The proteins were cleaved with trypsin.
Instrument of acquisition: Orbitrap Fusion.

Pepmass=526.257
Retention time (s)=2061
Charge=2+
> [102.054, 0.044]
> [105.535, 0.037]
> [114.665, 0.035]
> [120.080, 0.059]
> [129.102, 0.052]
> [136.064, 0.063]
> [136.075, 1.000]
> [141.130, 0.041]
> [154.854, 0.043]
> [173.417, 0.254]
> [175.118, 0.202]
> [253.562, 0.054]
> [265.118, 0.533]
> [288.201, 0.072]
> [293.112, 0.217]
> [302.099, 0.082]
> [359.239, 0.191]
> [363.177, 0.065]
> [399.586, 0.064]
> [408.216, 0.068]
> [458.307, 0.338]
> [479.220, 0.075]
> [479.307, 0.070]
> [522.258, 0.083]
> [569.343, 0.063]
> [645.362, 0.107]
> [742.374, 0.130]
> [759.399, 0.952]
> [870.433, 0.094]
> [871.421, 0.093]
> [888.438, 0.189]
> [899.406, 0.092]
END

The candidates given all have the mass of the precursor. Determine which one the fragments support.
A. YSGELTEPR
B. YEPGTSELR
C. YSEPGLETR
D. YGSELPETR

YEPGTSELR, candidate B.

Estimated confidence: 95%
Fragment annotation:
- 175.118: y_1 +R
- 288.201: y_2 +L
- 759.399: y_7
- 888.438: y_8 +E
- 293.112: b_2 +YE
- 742.374: y_7-NH3
- 870.433: y_8-H2O
- 871.421: y_8-NH3
- 265.118: a_2
- 102.054: imm(E)
- 136.075: imm(Y)